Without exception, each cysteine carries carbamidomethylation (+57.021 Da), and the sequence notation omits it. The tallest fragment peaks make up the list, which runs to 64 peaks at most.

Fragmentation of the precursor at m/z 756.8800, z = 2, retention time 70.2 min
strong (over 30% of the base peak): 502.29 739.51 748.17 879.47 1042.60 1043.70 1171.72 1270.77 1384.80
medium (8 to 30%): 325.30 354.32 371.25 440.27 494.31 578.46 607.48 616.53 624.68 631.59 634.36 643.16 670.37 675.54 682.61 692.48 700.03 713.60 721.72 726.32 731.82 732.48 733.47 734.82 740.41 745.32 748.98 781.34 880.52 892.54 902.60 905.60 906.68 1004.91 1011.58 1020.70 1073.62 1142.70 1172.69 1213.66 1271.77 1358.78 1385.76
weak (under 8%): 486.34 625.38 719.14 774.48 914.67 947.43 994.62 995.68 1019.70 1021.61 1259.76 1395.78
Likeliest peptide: KNVEYFTEMPVR, 0.99
Molecular formula: C68H105N17O20S
Calculated monoisotopic mass: 1511.7442 Da
Share of listed intensity explained: 59%
Bond coverage: 9 of 11
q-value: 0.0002
Observed mass: 1511.745 Da
Order not shown by the fragments: P10-R12
Assignments: 325.30 (b3-NH3), 354.32 (y3-NH3), 371.25 (y3), 440.27 (y7 2+), 502.29 (y4), 616.53 (b5-H2O), 631.59 (y5), 634.36 (b5), 732.48 (y6), 733.47 (y6 isotope), 748.17 (prec-H2O 2+), 781.34 (b6), 879.47 (y7), 880.52 (y7 isotope), 994.62 (b8-NH3), 1011.58 (b8), 1042.60 (y8), 1043.70 (y8 isotope), 1142.70 (b9), 1171.72 (y9), 1172.69 (y9 isotope), 1270.77 (y10), 1271.77 (y10 isotope), 1384.80 (y11), 1385.76 (y11 isotope)

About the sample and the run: The sample was sourced from Staphylococcus aureus subsp. aureus str. Newman. The enzyme used for digestion was trypsin. Fragmentation was done with CID. The fragment scans are low resolution (about ±0.5 m/z).